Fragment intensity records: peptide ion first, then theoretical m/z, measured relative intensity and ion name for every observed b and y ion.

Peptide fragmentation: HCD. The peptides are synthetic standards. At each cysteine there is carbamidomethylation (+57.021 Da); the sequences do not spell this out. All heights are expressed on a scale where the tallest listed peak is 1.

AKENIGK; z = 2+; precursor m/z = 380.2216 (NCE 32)
147.113[0.430] (y1);
200.139[0.260] (b2);
204.134[0.820] (y2);
216.134[0.040] (y4^2);
317.218[0.820] (y3);
329.182[0.100] (b3);
344.703[0.400] (y6^2);
431.261[0.470] (y4);
443.225[0.100] (b4);
556.309[0.020] (b5);
560.304[1.000] (y5);
613.330[0.040] (b6);
688.399[1.000] (y6)

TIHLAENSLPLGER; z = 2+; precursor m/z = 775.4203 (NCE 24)
175.119[0.030] (y1);
215.139[0.020] (b2);
352.198[0.390] (b3);
361.183[0.040] (y3);
465.282[0.230] (b4);
536.319[0.130] (b5);
571.320[0.290] (y5);
665.362[0.090] (b6);
668.354[1.000] (y12^2);
684.404[0.060] (y6);
724.896[0.030] (y13^2);
771.436[0.080] (y7);
779.405[0.050] (b7);
866.437[0.040] (b8);
885.479[0.120] (y8);
979.521[0.100] (b9);
1014.521[0.180] (y9);
1085.559[0.400] (y10);
1189.658[0.010] (b11);
1198.643[0.220] (y11);
1335.702[0.040] (y12);
1375.722[0.020] (b13)

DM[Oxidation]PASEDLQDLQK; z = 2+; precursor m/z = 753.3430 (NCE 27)
147.113[0.030] (y1);
263.070[0.350] (b2);
275.171[0.030] (y2);
360.122[0.030] (b3);
388.255[0.040] (y3);
431.159[0.080] (b4);
503.282[0.060] (y4);
518.192[0.010] (b5);
622.312[1.000] (y11^2);
631.341[0.050] (y5);
695.830[0.020] (y12^2);
744.425[0.050] (y6);
859.452[0.060] (y7);
988.495[0.060] (y8);
1075.527[0.190] (y9);
1146.564[0.050] (y10);
1243.616[0.390] (y11)

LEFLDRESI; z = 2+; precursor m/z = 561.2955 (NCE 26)
132.102[0.040] (y1);
219.134[0.030] (y2);
243.134[0.620] (b2);
390.202[0.120] (b3);
440.232[0.120] (y7^2);
495.748[0.030] (b8^2);
503.286[0.010] (b4);
504.278[0.050] (y4);
504.753[0.010] (y8^2);
619.305[0.260] (y5);
732.389[0.300] (y6);
774.414[0.020] (b6);
879.457[1.000] (y7);
903.457[0.050] (b7);
990.489[0.080] (b8);
1008.500[0.150] (y8)

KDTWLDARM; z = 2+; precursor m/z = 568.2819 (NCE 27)
244.129[0.273] (b2);
345.177[0.091] (b3);
377.197[1.000] (y3);
492.223[0.273] (y4);
493.756[0.091] (b8^2);
605.308[0.455] (y5);
759.367[0.545] (b6);
791.387[0.364] (y6);
892.435[0.727] (y7);
1007.461[0.909] (y8)

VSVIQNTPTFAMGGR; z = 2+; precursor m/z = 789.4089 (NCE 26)
175.119[0.038] (y1);
187.108[0.051] (b2);
286.176[0.291] (b3);
289.162[0.177] (y3);
399.260[0.203] (b4);
420.202[0.063] (y4);
491.239[0.139] (y5);
527.319[0.076] (b5);
590.282[0.076] (y11^2);
638.308[0.076] (y6);
641.362[0.051] (b6);
646.824[0.076] (y12^2);
742.409[0.076] (b7);
836.408[1.000] (y8);
937.456[0.329] (y9);
1051.499[0.646] (y10);
1179.557[0.620] (y11);
1292.642[0.063] (y12)

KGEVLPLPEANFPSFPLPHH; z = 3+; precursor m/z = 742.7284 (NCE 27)
156.077[0.337] (y1);
293.136[0.022] (y2);
300.666[0.056] (y5^2);
312.689[0.022] (b6^2);
315.166[0.022] (b3);
374.200[0.034] (y6^2);
390.188[0.326] (y3);
414.235[0.056] (b4);
417.758[0.034] (b8^2);
466.243[0.483] (y8^2);
482.279[0.090] (b9^2);
503.272[0.022] (y4);
517.798[0.135] (b10^2);
527.319[0.259] (b5);
539.777[0.124] (y9^2);
574.819[0.101] (b11^2);
600.325[0.472] (y5);
624.372[0.022] (b6);
648.353[0.303] (b12^2);
737.456[0.528] (b7);
745.365[0.101] (y13^2);
747.394[0.135] (y6);
834.426[0.146] (y7);
850.433[0.034] (y15^2);
906.975[0.022] (y16^2);
931.478[1.000] (y8);
963.551[0.124] (b9);
1034.588[0.124] (b10);
1078.547[0.056] (y9);
1148.631[0.270] (b11);
1192.590[0.034] (y10);
1263.627[0.011] (y11);
1295.699[0.157] (b12)